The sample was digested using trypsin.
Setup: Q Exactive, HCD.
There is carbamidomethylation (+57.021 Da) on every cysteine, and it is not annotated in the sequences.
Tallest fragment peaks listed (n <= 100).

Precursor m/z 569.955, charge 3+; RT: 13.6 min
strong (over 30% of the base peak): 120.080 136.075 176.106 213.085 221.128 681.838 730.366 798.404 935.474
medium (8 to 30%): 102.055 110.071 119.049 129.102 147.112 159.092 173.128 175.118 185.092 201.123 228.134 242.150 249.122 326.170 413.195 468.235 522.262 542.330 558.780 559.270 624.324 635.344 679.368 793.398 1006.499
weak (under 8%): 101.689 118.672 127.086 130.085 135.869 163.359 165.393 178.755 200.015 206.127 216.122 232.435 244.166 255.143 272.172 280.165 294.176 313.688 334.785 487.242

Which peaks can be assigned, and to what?
175.118 [y1]; 272.172 [y2]; 522.262 [y4]; 635.344 [y5]; 798.404 [y6]; 935.474 [y7]; 468.235 [y7++]; 1006.499 [y8]; 624.324 [y10++]; 681.838 [y11++]; 730.366 [y12++]; 487.242 [y12+++]; 249.122 [b2]; 255.143 [y2-NH3]; 558.780 [y9-H2O++]; 559.270 [y9-NH3++]; 221.128 [a2]; 185.092 [int SP]; 213.085 [int PD]; 242.150 [int IQ]; 326.170 [int PDI]; 110.071 [H immonium]; 120.080 [F immonium]; 136.075 [Y immonium]

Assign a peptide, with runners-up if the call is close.
FTPDIQAHYIYSPR
Confidence: very strong